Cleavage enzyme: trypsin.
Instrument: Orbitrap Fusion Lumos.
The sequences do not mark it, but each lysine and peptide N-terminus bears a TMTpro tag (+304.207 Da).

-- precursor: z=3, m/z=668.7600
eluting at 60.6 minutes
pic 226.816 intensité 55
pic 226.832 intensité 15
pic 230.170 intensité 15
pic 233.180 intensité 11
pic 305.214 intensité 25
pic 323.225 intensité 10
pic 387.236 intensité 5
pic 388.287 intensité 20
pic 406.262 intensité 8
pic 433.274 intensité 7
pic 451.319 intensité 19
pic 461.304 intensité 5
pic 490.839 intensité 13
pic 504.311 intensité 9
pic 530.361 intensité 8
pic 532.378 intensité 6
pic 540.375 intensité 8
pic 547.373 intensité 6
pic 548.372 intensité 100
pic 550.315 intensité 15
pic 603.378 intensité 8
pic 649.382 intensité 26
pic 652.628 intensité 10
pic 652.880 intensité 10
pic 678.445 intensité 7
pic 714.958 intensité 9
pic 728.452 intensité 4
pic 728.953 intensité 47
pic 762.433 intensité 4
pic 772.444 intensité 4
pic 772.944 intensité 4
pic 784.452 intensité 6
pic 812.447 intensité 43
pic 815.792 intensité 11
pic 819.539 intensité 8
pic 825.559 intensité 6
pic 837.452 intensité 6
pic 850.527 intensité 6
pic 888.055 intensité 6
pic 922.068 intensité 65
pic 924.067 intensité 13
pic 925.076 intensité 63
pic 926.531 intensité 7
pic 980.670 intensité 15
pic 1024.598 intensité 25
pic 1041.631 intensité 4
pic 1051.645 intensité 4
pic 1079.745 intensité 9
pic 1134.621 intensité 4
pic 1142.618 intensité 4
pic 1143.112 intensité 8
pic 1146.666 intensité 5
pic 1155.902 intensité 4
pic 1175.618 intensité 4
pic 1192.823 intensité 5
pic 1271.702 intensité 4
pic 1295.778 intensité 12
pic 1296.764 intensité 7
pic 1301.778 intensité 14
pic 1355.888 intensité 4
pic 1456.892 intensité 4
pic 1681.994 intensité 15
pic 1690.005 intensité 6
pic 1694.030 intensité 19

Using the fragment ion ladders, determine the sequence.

A precursor at m/z 668.7600 with charge 3+ means a neutral mass of 2003.258 Da.

y series (read from the C-terminus; start 19.018, water plus a proton):
y1 451.319: +432.301 = K(+304.21)
y2 548.372: +97.053 = P
y3 980.670: +432.298 = K(+304.21)
y4 1079.745: +99.075 = V
y5 1192.823: +113.078 = L/I
y6 1355.888: +163.065 = Y
From the final y ion to the full peptide (MH+): 648.38 = an unread stretch

In the b series, reading runs from the N-terminus and begins at a proton (1.007):
b1 406.262: +405.255 = T with the terminal +304.21
b3 550.315: +144.053 = possibly G + S (order not shown)
b4 649.382: +99.067 = V
b5 812.447: +163.065 = Y
b7 1024.598: +212.151 = possibly L/I + V (order not shown)
b8 1456.892: +432.294 = K(+304.21)
Spacing between the final b ion and MH+ minus water: 529.36 = possibly K(+304.21) + P (order not shown)

What the steps support is T(144.053 Da)VYLVKPK; they leave the rest open. L = Leu or Ile.

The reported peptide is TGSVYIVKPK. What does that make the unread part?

- GS: calculated 144.053, observed 144.053
Peptide mass: 2003.260 Da (calculated).

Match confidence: 99%
Assignments:
y2	548.372
b8++	728.953
b5	812.447
b4	649.382
tag ion	305.214
b7	1024.598
y1	451.319
y3	980.670
b3	550.315
y3++	490.839
y4	1079.745
b1	406.262
y2-H2O	530.361
y4++	540.375
y6++	678.445
a5	784.452
y5	1192.823
b8	1456.892
y6	1355.888